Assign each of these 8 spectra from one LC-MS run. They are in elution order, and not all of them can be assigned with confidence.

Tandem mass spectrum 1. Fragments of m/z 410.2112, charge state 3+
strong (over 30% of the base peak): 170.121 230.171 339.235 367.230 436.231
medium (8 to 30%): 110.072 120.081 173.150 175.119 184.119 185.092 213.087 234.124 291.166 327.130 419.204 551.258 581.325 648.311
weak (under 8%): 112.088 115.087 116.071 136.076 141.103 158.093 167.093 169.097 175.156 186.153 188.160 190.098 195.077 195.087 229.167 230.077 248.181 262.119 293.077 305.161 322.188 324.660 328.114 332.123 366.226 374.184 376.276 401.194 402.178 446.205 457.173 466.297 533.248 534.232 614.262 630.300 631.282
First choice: [+229.1629]-HVDPDNFR
Estimated confidence: 99%
Other candidates: -
Modified residues: a TMT 6/10/11-plex tag on the N-terminus
Fragment annotation: 110.072 Imm-H, 112.088 Imm-R-17, 120.081 Imm-F, 158.093 y1-17, 175.119 y1, 184.119 b1^2, 185.092 int. DP-28, 213.087 int. DP, 230.077 int. DN, 230.171 intact tag, 234.124 int. NF-28, 262.119 int. NF, 291.166 b3^2, 305.161 y2-17, 322.188 y2, 324.660 y5^2, 327.130 int. PDN, 328.114 int. DPD, 339.235 a1, 367.230 b1, 419.204 y3-17, 436.231 y3, 466.297 b2, 533.248 y4-18, 534.232 y4-17, 551.258 y4, 581.325 b3, 630.300 y5-18, 631.282 y5-17, 648.311 y5

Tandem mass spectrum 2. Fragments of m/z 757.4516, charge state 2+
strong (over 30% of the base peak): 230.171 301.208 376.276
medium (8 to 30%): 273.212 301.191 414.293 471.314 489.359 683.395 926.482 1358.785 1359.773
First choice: [+229.1629]-ALGPDNEVLK[+229.1629]
Estimated confidence: 99%
Other candidates: -
Modified residues: a TMT 6/10/11-plex tag on the N-terminus and a TMT 6/10/11-plex tag on K10
Fragment annotation: 230.171 intact tag, 273.212 a1, 301.208 b1, 376.276 y1, 414.293 b2, 471.314 b3, 489.359 y2, 683.395 b5, 926.482 b7

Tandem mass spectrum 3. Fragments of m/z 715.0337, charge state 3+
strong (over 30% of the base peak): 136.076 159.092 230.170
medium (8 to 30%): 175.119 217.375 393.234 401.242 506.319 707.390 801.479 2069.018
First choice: [+229.1629]-YLSNYWGNDGK[+229.1629]PDR
Estimated confidence: 90%
Other candidates: -
Modified residues: a TMT 6/10/11-plex tag on the N-terminus and a TMT 6/10/11-plex tag on K11
Fragment annotation: 136.076 Imm-Y, 159.092 Imm-W, 175.119 y1, 230.170 intact tag, 393.234 b1, 401.242 y5^2, 506.319 b2, 707.390 b4, 801.479 y5

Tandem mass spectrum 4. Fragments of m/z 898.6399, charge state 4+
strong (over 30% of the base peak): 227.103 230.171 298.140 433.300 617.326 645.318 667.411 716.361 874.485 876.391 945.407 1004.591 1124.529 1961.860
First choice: [+229.1629]-DGGWAC[+57.0215]C[+57.0215]PLPEAVC[+57.0215]C[+57.0215]EDFIHC[+57.0215]C[+57.0215]PHGK[+229.1629] selected as M+1
Estimated confidence: 60%
Other candidates: anything else (40%)
Fragment annotation: 227.103 int. PE, 230.171 intact tag, 298.140 int. PEA, 433.300 y2, 617.326 a4, 645.318 b4, 667.411 y4, 716.361 b5, 876.391 b6, 1124.529 y7

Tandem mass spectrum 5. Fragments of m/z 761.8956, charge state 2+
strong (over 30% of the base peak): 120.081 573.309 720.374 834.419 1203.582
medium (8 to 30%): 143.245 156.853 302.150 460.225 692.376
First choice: [+229.1629]-DDLFNTNATIVA
Estimated confidence: 85%
Other candidates: anything else (15%)
Modified residues: a TMT 6/10/11-plex tag on the N-terminus
Fragment annotation: 120.081 Imm-F, 460.225 b2, 573.309 b3, 720.374 b4, 834.419 b5, 1203.582 b9-18

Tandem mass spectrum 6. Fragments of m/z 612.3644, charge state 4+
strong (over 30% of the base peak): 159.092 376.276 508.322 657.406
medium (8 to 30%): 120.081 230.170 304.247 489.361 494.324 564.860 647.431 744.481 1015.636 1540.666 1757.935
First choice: [+229.1629]-K[+229.1629]LEWIAGGTWTPSALK[+229.1629] selected as M+1
Estimated confidence: 90%
Other candidates: -
Modified residues: a TMT 6/10/11-plex tag on the N-terminus, a TMT 6/10/11-plex tag on K1 and a TMT 6/10/11-plex tag on K16
Fragment annotation: 159.092 Imm-W, 230.170 intact tag, 376.276 y1, 489.361 y2, 508.322 b4^2, 564.860 b5^2, 647.431 y4, 657.406 b8^2, 744.481 y5, 1015.636 b4

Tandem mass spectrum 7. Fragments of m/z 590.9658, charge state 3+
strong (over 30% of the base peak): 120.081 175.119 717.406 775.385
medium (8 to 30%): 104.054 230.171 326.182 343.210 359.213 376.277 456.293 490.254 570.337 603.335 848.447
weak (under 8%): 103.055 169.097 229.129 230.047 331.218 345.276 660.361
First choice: [+229.1629]-EMLGDFMFNIPAR selected as M+1
Estimated confidence: 99%
Other candidates: -
Modified residues: a TMT 6/10/11-plex tag on the N-terminus
Fragment annotation: 104.054 Imm-M, 120.081 Imm-F, 169.097 int. PA, 175.119 y1, 229.129 y2-17, 230.171 intact tag, 326.182 y3-17, 331.218 a1, 343.210 y3, 359.213 b1, 456.293 y4, 490.254 b2, 570.337 y5, 603.335 b3, 660.361 b4, 717.406 y6, 775.385 b5, 848.447 y7

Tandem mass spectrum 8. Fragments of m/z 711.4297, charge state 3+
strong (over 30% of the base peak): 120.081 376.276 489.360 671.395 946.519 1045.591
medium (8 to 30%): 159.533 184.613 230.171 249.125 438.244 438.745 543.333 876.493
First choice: [+229.1629]-AIEQFGAVIEELLLK[+229.1629] selected as M+1
Estimated confidence: 90%
Other candidates: -
Modified residues: a TMT 6/10/11-plex tag on the N-terminus and a TMT 6/10/11-plex tag on K15
Fragment annotation: 120.081 Imm-F, 230.171 intact tag, 376.276 y1, 489.360 y2, 543.333 b3, 671.395 b4, 946.519 b7, 1045.591 b8

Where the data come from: The sample comes from Danio rerio. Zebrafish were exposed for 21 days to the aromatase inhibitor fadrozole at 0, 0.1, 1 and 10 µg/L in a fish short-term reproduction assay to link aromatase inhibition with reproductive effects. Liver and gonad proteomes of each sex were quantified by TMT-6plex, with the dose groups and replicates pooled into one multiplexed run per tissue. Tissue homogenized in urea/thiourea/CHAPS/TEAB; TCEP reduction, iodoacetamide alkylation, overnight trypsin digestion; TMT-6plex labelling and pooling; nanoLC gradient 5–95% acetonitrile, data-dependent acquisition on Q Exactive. The sample: material: liver; time: 21 days exposure. Digestion was done with trypsin. Data were collected on Q Exactive.